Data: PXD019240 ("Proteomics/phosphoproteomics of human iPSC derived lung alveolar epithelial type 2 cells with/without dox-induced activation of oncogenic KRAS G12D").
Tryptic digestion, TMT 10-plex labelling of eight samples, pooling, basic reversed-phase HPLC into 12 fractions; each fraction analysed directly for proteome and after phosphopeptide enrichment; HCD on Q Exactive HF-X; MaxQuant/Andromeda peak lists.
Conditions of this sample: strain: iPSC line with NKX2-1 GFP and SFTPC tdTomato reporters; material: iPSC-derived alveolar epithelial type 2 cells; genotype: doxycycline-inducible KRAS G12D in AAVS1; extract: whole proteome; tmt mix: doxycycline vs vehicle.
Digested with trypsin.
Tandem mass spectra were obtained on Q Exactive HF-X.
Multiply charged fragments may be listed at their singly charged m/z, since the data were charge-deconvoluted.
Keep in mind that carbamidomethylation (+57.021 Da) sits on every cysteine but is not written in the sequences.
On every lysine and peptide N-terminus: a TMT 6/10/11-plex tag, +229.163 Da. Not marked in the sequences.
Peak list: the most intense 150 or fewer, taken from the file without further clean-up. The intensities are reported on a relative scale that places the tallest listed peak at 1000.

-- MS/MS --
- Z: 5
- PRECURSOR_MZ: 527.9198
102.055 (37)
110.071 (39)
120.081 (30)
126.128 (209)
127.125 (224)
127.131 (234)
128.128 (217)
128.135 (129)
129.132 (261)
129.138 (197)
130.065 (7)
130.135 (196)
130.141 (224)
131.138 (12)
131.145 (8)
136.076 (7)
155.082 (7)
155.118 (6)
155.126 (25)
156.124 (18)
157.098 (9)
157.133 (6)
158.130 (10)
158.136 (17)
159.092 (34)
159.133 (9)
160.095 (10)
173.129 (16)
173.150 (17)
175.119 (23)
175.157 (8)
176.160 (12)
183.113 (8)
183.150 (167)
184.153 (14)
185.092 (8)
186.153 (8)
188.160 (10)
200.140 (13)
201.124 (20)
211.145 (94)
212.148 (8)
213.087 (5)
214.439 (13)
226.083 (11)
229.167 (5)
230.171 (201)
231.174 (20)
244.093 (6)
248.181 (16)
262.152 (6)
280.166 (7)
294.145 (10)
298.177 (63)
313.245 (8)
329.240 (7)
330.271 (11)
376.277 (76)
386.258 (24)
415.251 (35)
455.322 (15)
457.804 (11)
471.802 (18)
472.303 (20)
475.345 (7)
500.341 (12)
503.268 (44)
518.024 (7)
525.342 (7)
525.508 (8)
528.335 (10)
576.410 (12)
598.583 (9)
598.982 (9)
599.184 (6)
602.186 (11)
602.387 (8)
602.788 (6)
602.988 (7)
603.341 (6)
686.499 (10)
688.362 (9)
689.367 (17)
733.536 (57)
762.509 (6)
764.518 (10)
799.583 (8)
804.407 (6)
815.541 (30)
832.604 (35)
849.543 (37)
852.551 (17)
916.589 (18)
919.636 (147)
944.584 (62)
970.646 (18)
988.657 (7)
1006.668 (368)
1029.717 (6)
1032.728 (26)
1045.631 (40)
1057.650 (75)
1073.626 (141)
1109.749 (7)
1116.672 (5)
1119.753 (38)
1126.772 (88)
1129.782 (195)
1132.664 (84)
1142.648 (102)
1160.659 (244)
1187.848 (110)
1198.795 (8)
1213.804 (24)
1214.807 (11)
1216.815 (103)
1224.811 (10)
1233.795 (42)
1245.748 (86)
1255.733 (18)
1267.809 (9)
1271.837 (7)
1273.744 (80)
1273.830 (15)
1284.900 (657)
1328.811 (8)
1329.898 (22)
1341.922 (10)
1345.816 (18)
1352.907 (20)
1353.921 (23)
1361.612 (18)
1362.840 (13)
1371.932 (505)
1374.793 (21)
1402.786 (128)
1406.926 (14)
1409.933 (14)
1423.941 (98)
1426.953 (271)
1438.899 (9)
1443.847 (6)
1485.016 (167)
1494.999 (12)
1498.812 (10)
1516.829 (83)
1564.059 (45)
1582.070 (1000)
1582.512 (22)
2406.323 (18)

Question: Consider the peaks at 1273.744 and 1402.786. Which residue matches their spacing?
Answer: For a gap of 129.042, the match is glutamate (E), with residue mass 129.043.

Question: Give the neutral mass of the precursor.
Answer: That works out to 2634.563 Da: (m/z − 1.00728) × 5.

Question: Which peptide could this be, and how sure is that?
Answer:
1. VKEEESLENISSVKK	very strong

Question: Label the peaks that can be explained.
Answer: 376.277 is y1; 733.536 is y2; 832.604 is y3; 919.636 is y4; 1006.668 is y5; 1119.753 is y6; 1233.795 is y7; 1362.840 is y8; 329.240 is b1; 686.499 is b2; 815.541 is b3; 944.584 is b4; 1073.626 is b5; 1160.659 is b6; 1273.744 is b7; 1402.786 is b8; 1516.829 is b9; 988.657 is y5-H2O; 1345.816 is y8-NH3; 1142.648 is b6-H2O; 1255.733 is b7-H2O; 1498.812 is b9-H2O; 916.589 is a4; 1045.631 is a5; 1132.664 is a6; 1245.748 is a7; 1374.793 is a8; 102.055 is imm E; 230.171 is whole tag; 126.128 is reporter; 127.125 is reporter; 127.131 is reporter; 128.128 is reporter; 128.135 is reporter; 129.132 is reporter; 129.138 is reporter; 130.135 is reporter; 130.141 is reporter; 131.138 is reporter; 131.145 is reporter; 231.174 is whole tag isotope

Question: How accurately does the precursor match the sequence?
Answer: The error is +0.4 ppm, given a calculated m/z of 527.9196.

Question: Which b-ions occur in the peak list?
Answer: b1, b2, b3, b4, b5, b6, b7, b8 and b9.